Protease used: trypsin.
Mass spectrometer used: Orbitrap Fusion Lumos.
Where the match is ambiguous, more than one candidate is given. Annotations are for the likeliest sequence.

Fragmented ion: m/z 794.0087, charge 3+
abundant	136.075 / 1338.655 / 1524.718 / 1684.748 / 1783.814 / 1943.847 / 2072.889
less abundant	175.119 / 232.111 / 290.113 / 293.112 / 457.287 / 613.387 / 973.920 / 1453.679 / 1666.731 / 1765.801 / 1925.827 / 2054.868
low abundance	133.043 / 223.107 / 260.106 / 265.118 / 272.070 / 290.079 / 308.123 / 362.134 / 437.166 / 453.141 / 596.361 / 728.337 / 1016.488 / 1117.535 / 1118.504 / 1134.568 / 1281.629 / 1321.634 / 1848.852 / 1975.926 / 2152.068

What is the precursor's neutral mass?
In daltons, 2379.004, from (m/z − 1.00728) × 3.

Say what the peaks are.
1684.748 y15, 1338.655 y12, 1943.847 y17, 1783.814 y16, 136.075 immonium Y, 2072.889 y18, 1524.718 y14, 613.387 y5, 2054.868 y18-H2O, 1453.679 y13, 290.113 b3-H2O, 175.119 y1, 457.287 y4, 1666.731 y15-H2O, 1925.827 y17-H2O, 293.112 int YE, 232.111 int C(+57.02)V-CO, 1765.801 y16-H2O, 260.106 int C(+57.02)V, 1321.634 y12-NH3, 437.166 b4, 133.043 immonium C(cam), 290.079 int EC(+57.02), 265.118 int YE-CO, 1134.568 y10, 453.141 int YEC(+57.02), 272.070 int EC(+57.02)-H2O, 1016.488 y9-NH3, 308.123 b3, 1117.535 y10-NH3, 596.361 y5-NH3, 1281.629 y11

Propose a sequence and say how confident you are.
GSYEC(+57.02)VC(+57.02)ADGFTSMSDRPGKR
Conf.: confident
Competing matches: none found